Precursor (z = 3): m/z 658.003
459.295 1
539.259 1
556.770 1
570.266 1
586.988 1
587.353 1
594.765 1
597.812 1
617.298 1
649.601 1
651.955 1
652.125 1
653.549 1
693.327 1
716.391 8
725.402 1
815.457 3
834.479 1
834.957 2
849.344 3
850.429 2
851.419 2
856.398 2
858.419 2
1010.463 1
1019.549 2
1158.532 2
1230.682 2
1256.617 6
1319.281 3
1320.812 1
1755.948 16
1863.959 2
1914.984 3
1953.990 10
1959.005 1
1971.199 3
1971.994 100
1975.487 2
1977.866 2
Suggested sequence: GC[Carbamidomethyl]SK[Lactyl]THLPGFVEQAGALK
Estimated confidence: possible, 40%
Other candidates: other - possible, 60%
Peak labels: 459.30 = y5, 587.35 = y6, 716.39 = y7, 815.46 = y8, 1019.55 = y10, 1914.98 = y17, 856.40 = b7, 1010.46 = b9, 1256.62 = b11, 693.33 = b12^2, 725.40 = y14-18^2, 570.27 = b10-18^2, 1971.99 = p

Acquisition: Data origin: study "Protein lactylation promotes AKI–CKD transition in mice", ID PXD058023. Biological source: Mus musculus. Protease for the digest: trypsin. Acquired on timsTOF Pro. Fragments with a clear isotope pattern were recalculated as singly charged ions.